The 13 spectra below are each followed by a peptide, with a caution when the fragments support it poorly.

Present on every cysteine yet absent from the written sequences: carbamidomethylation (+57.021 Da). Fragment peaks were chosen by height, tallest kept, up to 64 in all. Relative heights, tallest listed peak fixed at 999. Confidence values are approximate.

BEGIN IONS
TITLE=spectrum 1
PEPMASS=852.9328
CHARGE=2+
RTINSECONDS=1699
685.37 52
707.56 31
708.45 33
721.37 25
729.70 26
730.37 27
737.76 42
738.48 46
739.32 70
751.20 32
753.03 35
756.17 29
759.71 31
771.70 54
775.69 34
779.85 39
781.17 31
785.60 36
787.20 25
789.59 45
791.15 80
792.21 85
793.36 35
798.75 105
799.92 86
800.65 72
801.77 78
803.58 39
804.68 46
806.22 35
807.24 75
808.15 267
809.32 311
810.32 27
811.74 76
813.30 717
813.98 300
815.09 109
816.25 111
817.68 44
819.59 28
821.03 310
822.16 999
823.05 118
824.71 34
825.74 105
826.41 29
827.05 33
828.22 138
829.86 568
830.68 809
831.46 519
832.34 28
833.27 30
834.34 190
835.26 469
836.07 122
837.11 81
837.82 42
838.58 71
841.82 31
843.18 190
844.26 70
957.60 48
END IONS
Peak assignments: none made
Peptide: no reliable match

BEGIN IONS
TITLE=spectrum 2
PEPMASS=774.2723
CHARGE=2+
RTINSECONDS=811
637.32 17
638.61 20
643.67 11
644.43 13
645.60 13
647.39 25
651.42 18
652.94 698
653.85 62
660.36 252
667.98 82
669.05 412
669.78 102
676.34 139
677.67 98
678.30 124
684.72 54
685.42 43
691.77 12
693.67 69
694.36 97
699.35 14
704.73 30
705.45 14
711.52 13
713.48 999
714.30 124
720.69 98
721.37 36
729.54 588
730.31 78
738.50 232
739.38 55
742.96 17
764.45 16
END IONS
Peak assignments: none made
Peptide: no confident match

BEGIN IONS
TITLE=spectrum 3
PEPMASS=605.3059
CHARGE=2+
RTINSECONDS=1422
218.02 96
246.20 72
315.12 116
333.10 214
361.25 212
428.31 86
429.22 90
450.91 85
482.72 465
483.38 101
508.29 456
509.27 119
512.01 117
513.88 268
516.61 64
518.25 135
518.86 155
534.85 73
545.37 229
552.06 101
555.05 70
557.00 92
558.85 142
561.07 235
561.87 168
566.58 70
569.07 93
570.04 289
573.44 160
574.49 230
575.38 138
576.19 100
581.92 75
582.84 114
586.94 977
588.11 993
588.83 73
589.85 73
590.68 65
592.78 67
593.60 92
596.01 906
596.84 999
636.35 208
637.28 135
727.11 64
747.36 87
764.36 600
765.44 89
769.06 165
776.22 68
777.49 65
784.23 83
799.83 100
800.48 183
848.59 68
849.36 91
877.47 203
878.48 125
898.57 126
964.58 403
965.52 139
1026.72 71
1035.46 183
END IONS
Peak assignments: none made
Peptide: no reliable match

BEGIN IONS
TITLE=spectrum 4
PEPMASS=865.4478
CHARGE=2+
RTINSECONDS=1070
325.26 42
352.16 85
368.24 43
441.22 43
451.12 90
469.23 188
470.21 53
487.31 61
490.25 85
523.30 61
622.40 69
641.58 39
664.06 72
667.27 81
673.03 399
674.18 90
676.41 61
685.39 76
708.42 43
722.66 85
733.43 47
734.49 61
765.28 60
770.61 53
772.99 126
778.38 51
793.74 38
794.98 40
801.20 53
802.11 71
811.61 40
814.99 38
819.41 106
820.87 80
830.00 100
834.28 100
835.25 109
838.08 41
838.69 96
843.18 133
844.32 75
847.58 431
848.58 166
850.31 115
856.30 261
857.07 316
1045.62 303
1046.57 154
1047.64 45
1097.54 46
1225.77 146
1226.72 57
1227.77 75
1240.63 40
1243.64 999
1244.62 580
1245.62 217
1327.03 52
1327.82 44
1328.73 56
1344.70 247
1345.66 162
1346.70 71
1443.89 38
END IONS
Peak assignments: none made
Peptide: none found

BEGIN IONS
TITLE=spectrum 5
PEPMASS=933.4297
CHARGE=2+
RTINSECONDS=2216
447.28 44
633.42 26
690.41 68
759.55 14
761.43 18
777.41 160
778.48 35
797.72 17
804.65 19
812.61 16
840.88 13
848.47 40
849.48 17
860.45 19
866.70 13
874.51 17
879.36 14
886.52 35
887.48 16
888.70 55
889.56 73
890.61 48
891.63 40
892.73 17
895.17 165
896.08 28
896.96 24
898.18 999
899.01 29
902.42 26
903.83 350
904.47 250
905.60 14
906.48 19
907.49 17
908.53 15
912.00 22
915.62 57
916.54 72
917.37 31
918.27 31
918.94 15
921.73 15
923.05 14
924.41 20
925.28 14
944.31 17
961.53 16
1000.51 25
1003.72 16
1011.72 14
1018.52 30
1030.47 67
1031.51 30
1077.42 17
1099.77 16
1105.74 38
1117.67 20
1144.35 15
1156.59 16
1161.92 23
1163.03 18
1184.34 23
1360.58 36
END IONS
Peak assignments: none made
Peptide: no confident match

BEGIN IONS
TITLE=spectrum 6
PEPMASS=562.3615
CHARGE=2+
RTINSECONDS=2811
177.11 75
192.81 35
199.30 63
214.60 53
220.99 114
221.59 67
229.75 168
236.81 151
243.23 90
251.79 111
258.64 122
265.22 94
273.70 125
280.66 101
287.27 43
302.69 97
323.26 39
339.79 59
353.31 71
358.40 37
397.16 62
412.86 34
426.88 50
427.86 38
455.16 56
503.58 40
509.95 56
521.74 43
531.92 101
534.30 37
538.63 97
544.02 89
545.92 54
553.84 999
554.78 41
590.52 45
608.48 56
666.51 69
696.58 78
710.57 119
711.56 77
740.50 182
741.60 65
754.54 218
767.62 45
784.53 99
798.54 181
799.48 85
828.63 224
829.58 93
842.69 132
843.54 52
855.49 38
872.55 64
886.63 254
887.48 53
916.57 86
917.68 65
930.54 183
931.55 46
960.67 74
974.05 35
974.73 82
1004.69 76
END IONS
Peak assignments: none made
Peptide: no confident match

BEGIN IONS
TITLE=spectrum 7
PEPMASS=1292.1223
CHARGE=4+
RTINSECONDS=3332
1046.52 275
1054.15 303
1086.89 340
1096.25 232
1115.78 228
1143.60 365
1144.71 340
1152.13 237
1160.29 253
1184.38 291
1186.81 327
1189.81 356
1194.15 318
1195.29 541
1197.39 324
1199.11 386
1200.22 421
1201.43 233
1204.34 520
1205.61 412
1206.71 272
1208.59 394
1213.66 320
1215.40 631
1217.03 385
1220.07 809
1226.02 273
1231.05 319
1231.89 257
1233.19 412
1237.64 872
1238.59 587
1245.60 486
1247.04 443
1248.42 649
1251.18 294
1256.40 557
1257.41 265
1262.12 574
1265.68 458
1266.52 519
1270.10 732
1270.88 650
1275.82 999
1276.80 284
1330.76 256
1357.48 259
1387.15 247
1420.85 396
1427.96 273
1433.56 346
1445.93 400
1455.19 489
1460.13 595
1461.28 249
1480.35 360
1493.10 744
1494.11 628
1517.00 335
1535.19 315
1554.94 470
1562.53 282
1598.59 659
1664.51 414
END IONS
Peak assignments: none made
Peptide: unidentified

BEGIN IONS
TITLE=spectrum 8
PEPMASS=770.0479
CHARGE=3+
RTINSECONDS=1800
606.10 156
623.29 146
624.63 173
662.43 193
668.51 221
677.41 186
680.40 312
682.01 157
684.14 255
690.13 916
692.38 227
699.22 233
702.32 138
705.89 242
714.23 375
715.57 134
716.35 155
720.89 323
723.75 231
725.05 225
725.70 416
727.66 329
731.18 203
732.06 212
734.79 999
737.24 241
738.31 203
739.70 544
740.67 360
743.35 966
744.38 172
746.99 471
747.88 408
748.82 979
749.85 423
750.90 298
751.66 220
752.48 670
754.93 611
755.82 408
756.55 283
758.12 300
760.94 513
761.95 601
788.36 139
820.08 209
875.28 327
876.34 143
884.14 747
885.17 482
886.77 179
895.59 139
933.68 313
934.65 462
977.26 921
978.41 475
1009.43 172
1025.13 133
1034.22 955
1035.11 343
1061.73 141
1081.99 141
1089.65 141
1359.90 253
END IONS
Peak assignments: 680.40 y(5), 606.10 y(10)(2+), 699.22 y(12)(2+), 820.08 y(14)(2+), 884.14 y(15)(2+), 933.68 y(16)(2+), 977.26 y(17)(2+), 1034.22 y(18)(2+), 727.66 y(19)(3+), 662.43 y(5)-18
Peptide: AGINSVQELADKSEADM(+15.99)MKVR - uncertain, 50%; AGINSVQELADKSEADMM(+15.99)KVR - uncertain, 40%
Positional isomers that this scan does not fully resolve.

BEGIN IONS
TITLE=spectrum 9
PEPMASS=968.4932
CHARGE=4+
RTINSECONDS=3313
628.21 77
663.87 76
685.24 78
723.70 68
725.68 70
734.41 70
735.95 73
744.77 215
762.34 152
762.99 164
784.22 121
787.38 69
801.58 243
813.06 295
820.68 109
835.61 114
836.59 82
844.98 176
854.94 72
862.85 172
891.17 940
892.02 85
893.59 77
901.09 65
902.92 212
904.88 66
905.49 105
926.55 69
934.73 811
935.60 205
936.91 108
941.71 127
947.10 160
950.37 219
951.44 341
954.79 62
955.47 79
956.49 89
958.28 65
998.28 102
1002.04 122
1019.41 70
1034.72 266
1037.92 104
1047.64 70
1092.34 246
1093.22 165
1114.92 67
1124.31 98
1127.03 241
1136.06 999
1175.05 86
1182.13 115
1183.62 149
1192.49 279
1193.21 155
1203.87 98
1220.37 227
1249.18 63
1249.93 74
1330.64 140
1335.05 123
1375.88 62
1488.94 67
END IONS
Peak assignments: 762.34 y(14)(2+), 813.06 y(15)(2+), 891.17 y(17)(2+), 1034.72 y(20)(2+), 1092.34 y(21)(2+), 1192.49 y(23)(2+), 1330.64 y(25)(2+), 685.24 b(6), 784.22 b(7), 1375.88 b(13), 1488.94 b(14), 801.58 b(15)(2+), 844.98 b(16)(2+), 1124.31 b(22)(2+), 955.47 y(9)-18, 956.49 y(9)-17, 951.44 b(9)-18, 934.73 y(18)(2+) or y(27)(3+), 1175.05 b(23)(2+) or b(34)-18(3+)
Peptide: NVDQVEVGKTAAYLLSDLSSGVTGENIHVDSGFHAIK - probable, 90%
Calculated monoisotopic mass: 3869.9436 Da

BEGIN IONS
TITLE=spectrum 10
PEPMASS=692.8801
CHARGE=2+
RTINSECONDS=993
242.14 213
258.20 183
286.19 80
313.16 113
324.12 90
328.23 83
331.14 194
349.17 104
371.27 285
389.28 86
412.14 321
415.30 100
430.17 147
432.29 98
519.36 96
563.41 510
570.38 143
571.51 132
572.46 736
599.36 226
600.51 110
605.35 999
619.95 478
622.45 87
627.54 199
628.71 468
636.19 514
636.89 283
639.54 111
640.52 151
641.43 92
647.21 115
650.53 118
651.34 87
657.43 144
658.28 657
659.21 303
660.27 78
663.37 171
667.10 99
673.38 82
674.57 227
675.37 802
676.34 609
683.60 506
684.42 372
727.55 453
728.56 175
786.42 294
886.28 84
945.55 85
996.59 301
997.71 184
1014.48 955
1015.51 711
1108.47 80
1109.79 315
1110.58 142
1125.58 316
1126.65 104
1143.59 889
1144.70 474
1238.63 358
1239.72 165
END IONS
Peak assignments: 331.14 y(3), 657.43 y(6), 786.42 y(7), 1143.59 y(11), 572.46 y(11)(2+), 628.71 y(12)(2+), 242.14 b(2), 313.16 b(3), 599.36 b(6), 1238.63 b(12), 619.95 b(12)(2+) or y(12)-18(2+), 683.60 parent-18(2+), 600.51 b(6) 13C, 1144.70 y(11) 13C, 1239.72 b(12) 13C
Peptide: QLANGDERVALAK - outside chance, 30%; QALNGDERVALAK - outside chance, 20%
The order of two neighbouring residues is in doubt.

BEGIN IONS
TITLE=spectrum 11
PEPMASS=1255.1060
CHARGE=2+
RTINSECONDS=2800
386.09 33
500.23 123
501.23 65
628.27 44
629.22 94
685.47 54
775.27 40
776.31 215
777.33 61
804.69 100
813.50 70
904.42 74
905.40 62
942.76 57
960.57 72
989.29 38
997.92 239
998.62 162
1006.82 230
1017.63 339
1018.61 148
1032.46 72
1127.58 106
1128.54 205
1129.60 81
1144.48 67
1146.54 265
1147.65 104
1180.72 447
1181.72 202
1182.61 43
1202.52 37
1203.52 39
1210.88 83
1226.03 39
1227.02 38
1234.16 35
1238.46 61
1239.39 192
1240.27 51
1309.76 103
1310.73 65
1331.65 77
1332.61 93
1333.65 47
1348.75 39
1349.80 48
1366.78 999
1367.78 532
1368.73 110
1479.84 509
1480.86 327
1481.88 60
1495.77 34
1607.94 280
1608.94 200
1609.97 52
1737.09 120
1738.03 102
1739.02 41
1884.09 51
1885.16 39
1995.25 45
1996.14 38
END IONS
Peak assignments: none made
Peptide: none found

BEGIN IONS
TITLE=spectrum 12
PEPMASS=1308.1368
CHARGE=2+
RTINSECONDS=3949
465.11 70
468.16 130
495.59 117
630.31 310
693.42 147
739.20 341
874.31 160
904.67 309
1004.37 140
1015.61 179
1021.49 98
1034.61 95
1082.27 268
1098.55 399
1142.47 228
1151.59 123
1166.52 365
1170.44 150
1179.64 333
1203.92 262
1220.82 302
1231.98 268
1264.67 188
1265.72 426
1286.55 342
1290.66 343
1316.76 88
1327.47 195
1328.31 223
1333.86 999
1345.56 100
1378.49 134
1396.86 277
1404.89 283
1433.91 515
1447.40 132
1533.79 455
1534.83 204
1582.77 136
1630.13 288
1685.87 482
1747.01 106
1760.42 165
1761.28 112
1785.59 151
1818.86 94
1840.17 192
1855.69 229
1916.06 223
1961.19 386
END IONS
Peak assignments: none made
Peptide: unassigned

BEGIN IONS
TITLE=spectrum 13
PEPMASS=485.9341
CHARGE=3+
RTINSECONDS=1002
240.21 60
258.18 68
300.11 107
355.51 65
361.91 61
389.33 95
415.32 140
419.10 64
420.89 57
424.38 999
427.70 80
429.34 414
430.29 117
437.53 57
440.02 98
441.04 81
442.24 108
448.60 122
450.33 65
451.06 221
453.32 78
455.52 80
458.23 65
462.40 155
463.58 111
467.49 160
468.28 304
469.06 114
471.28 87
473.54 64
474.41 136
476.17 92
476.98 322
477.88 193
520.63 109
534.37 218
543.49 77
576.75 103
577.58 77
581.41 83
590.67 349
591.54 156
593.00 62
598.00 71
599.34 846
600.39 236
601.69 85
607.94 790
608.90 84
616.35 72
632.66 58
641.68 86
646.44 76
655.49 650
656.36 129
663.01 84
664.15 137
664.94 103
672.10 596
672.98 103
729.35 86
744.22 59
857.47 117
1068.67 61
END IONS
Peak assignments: 389.33 y(3), 420.89 y(7)(2+), 590.67 y(10)(2+), 616.35 b(5), 729.35 b(6), 534.37 b(9)(2+), 655.49 b(11)(2+), 599.34 b(5)-17, 646.44 b(11)-18(2+), 600.39 b(5)-17 13C
Peptide: QFQPDIPIKNQK - outside chance, 30%

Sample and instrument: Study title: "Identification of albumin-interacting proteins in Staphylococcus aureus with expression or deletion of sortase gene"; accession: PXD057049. Biological source: Staphylococcus aureus. Recorded for this sample: genotype: wild type; treatment: albumin bait; extract: albumin pull-down. Digestion: trypsin. Spectra were recorded on LTQ Orbitrap Elite using CID fragmentation. Fragment masses are of low resolution, good to about 0.5 m/z.